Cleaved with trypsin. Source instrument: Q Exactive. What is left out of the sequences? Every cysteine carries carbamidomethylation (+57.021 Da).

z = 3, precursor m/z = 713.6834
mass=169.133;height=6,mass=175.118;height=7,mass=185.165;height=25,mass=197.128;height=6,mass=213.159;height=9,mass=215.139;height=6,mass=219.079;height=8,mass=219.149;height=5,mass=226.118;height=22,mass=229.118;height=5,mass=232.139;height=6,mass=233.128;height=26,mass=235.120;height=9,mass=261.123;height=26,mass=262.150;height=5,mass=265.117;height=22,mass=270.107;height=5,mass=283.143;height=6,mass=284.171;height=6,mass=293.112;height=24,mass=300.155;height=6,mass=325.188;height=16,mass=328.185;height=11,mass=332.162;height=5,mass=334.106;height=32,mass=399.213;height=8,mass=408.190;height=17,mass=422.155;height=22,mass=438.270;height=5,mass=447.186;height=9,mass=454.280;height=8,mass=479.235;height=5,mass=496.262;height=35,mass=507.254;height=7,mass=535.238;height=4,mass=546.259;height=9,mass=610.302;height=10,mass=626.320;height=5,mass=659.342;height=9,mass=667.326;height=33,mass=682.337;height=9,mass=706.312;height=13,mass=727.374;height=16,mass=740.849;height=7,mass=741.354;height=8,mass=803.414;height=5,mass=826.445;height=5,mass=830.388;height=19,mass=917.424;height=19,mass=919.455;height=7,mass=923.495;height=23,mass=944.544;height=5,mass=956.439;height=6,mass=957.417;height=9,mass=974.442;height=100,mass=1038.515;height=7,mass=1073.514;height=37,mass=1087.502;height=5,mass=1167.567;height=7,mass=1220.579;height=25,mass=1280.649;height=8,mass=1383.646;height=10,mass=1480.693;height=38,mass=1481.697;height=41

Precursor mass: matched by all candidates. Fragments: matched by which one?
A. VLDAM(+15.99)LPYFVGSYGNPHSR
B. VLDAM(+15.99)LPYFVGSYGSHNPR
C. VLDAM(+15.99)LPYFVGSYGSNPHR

Candidate A, VLDAM(+15.99)LPYFVGSYGNPHSR.

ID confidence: 99%
Ions assigned: 175.118 (y1); 185.165 (a2); 213.159 (b2); 219.079 (AM(+15.99) internal); 229.118 (LD internal); 233.128 (PY-CO internal); 235.120 (PH internal); 261.123 (PY internal); 262.150 (y2); 300.155 (LDA internal); 328.185 (b3); 332.162 (AM(+15.99)L internal); 334.106 (DAM(+15.99) internal); 399.213 (y3); 408.190 (PYF internal); 479.235 (y4-NH3); 496.262 (y4); 546.259 (b5); 610.302 (y5); 659.342 (b6); 667.326 (y6); 740.849 (y13^2+); 741.354 (y13^2+ isotope); 830.388 (y7); 917.424 (y8); 919.455 (b8); 956.439 (y9-H2O); 957.417 (y9-NH3); 974.442 (y9); 1073.514 (y10); 1220.579 (y11); 1383.646 (y12); 1480.693 (y13); 1481.697 (y13 isotope)